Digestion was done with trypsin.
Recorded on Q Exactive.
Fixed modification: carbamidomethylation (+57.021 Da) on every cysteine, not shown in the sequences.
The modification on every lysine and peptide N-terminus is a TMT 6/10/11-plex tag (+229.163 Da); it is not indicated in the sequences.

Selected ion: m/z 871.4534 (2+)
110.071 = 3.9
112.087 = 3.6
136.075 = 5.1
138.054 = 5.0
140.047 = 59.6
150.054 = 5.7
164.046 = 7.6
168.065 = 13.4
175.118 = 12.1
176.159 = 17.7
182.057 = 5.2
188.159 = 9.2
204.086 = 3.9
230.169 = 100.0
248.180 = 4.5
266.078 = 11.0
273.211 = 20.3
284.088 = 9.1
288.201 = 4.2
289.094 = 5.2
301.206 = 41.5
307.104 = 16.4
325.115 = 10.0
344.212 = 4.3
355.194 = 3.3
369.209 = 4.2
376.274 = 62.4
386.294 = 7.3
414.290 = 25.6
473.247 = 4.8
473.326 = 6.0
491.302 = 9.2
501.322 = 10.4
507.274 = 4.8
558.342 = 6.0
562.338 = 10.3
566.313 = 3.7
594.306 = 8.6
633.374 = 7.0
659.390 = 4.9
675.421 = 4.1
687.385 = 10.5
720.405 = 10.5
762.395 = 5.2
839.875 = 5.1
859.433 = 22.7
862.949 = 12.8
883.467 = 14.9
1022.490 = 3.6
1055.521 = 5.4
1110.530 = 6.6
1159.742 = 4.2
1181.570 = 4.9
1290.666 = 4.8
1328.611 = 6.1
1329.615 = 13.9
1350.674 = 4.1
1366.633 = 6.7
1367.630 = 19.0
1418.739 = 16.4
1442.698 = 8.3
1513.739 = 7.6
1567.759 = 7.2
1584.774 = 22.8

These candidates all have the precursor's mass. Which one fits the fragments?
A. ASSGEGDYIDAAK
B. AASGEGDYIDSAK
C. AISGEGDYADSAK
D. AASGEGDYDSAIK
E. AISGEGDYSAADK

Option E: AISGEGDYSAADK.

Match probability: 99%
Fragment annotation: 136.075 [Imm-Y] | 230.169 [intact tag] | 273.211 [a(1)] | 301.206 [b(1)] | 376.274 [y(1)] | 386.294 [a(2)] | 414.290 [b(2)] | 473.326 [a(3)] | 491.302 [y(2)] | 501.322 [b(3)] | 558.342 [b(4)] | 562.338 [y(3)] | 633.374 [y(4)] | 659.390 [a(5)] | 687.385 [b(5)] | 720.405 [y(5)] | 859.433 [b(7)] | 883.467 [y(6)] | 1022.490 [b(8)] | 1055.521 [y(8)] | 1328.611 [y(11)] | 1366.633 [b(12)]